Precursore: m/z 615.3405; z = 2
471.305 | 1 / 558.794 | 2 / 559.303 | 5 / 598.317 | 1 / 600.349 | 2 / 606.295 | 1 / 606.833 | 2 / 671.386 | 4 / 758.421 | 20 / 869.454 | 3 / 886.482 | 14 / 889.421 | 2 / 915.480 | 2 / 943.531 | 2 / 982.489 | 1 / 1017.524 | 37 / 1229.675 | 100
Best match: LVMQSAERPAK [0.99]
Modifications: none; Elemental formula: C52H92N16O16S; Theoretical neutral mass: 1228.6598 Da
Annotation: {"471.305": "y(4)", "558.794": "y(10)++", "559.303": "b(5)", "600.349": "y(5)", "606.833": "prec-NH3++", "671.386": "y(6)", "758.421": "y(7)", "869.454": "y(8)-NH3", "886.482": "y(8)", "915.480": "b(8)", "1017.524": "y(9)", "1229.675": "prec"}

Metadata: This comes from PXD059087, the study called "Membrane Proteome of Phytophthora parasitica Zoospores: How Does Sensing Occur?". The sample was taken from Phytophthora nicotianae. enzyme=trypsin. MS/MS acquired on timsTOF Pro.